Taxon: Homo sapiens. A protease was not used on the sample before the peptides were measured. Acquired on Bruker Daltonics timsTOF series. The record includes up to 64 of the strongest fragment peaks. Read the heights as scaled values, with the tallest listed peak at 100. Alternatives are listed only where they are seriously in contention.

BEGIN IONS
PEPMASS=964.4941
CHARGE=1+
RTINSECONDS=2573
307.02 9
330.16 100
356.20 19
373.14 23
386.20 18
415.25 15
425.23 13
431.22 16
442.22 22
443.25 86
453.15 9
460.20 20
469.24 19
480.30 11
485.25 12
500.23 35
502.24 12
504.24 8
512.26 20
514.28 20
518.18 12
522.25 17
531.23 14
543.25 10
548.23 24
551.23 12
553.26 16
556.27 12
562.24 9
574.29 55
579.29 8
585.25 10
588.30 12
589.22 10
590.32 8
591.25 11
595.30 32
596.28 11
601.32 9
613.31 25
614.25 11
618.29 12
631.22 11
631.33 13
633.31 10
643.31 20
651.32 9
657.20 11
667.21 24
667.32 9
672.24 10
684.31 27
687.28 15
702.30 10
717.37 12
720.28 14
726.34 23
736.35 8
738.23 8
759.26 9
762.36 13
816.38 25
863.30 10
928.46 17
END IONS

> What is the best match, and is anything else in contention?
SELIMSTAL (prob. 99%)

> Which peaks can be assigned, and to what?
* 522.25 = y5
* 330.16 = b3
* 443.25 = b4
* 574.29 = b5
* 762.36 = b7
* 504.24 = y5-H2O
* 425.23 = b4-H2O
* 556.27 = b5-H2O
* 643.31 = b6-H2O
* 415.25 = a4

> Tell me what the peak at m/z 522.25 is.
m/z 522.25: y5, the last 5 residues (MSTAL), charge 1+.

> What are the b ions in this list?
b3, b4, b5 and b7.

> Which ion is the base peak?
At m/z 330.16: b3, corresponding to the first 3 residues (SEL), charge 1+.